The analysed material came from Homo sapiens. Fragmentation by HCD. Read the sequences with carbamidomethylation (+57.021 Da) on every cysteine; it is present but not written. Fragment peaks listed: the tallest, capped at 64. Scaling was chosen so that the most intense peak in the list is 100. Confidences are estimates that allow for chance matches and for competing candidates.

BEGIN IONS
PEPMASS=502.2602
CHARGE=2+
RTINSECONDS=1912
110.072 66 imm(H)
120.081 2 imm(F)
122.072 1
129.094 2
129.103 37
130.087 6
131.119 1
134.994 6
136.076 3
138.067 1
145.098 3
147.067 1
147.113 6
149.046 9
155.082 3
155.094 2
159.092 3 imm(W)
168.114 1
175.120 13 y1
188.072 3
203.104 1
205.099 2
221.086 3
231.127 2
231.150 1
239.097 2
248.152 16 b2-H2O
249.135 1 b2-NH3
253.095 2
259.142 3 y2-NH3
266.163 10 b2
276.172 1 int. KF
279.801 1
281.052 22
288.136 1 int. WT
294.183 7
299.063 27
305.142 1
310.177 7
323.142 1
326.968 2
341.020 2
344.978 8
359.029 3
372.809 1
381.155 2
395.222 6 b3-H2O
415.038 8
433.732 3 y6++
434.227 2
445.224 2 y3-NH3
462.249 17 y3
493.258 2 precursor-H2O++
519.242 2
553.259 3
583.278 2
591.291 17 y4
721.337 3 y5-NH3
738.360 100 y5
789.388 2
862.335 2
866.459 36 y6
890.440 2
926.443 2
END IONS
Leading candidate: HKFEWTR
Chance of being right: 0.99
Mods: none; Elemental formula: C47H66N14O11; Theoretical neutral mass: 1002.5035 Da; Precursor mass error: +2.3 ppm; Share of listed intensity explained: 59%; Cleavages seen: 5 of 6; From protein: Small RNA 2'-O-methyltransferase (HENMT1, Q5T8I9); Position in protein: 181-187; Observed mass: 1002.506 Da; Residues whose order the peaks leave open: W5-T6